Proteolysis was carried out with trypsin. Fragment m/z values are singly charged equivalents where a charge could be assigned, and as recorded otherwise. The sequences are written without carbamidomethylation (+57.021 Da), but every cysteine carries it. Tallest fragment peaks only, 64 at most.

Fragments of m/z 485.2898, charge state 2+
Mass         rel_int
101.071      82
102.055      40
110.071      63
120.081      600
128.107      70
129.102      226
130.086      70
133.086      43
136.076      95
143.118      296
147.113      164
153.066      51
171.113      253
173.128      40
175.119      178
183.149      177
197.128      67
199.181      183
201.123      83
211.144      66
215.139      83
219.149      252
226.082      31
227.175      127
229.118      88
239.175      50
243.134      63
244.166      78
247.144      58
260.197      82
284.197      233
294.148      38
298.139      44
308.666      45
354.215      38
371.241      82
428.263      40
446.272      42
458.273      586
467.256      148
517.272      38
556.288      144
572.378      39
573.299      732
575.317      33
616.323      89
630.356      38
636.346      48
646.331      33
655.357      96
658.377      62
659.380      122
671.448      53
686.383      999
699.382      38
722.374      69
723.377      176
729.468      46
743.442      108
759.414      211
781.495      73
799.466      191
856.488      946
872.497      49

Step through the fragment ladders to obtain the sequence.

The neutral mass is 968.565 Da for the 2+ precursor at m/z 485.2898.

y series, C-terminal residue first, counted from water plus a proton (19.018):
y1 175.119: +156.101 = R
y3 371.241: +196.122 = a gap that could be P + V
y4 458.273: +87.032 = S
y5 573.299: +115.026 = D
y6 686.383: +113.084 = L/I
y7 799.466: +113.083 = L/I
y8 856.488: +57.022 = G
From the last y ion to the intact peptide (MH+): 113.08 = L/I

Starting from a proton (1.007), the b series reads from the N-terminus:
b2 171.113: +170.106 = a gap that could be A + V, or G + L/I
b3 284.197: +113.084 = L/I

Sequence with mass gaps: LGLLDS[196.122 Da]R. L is written for L/I.

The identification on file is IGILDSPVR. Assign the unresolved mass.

196.122: PV, 196.121 by calculation
Calculated mass 968.565 Da; observed 968.565 Da.

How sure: 0.99
Matched peaks: 143.118: a2, 171.113: b2, 175.119: y1, 197.128: internal PV, 199.181: internal IL-CO, 201.123: internal LD-CO, 227.175: internal IL, 229.118: internal LD, 284.197: b3, 354.215: y3-NH3, 371.241: y3, 458.273: y4, 573.299: y5, 686.383: y6, 799.466: y7, 856.488: y8